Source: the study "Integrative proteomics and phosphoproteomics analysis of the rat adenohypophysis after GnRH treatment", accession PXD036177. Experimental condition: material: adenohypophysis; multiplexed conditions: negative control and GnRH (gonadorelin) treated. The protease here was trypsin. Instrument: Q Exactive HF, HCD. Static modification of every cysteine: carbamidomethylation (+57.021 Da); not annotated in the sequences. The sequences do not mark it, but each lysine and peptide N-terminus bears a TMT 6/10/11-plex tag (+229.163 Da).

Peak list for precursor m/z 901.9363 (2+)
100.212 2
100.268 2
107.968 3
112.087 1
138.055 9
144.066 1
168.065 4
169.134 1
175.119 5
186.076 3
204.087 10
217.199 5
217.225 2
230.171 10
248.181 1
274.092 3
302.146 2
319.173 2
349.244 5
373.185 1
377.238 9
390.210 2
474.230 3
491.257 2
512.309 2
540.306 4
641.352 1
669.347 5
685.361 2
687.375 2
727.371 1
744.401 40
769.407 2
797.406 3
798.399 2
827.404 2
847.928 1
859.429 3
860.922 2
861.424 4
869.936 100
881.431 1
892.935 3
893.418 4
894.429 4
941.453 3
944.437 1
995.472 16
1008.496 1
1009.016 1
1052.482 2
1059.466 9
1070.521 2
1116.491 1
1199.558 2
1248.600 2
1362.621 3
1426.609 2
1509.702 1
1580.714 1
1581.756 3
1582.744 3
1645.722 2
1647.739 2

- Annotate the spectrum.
  175.119: y(1) +R, 319.173: y(3) +GS, 390.210: y(4) +A, 491.257: y(5) +T, 687.375: y(7) +PV, 744.401: y(8) +G, 859.429: y(9) +N[+0.9840], 377.238: b(1) +F, 540.306: b(2) +Y, 669.347: b(3) +E, 797.406: b(4) +Q, 944.437: b(5) +M[+15.9949], 1059.466: b(6) +N[+0.9840], 1116.491: b(7) +G, 302.146: y(3)-NH3, 373.185: y(4)-NH3, 474.230: y(5)-NH3, 727.371: y(8)-NH3, 1070.521: y(11)-CH4SO, 995.472: b(6)-CH4SO, 349.244: a(1), 512.309: a(2), 641.352: a(3), 769.407: a(4), 869.936: prec-CH4SO++, 892.935: prec-H2O++, 893.418: prec-NH3++, 112.087: immonium R-NH3, 230.171: cleaved tag

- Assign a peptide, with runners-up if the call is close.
  FYEQM[+15.9949]N[+0.9840]GPVTAGSR (almost certain)

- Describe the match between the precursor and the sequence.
  The deviation from the calculated m/z of 901.9327 is +4.0 ppm.

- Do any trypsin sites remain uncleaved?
  No.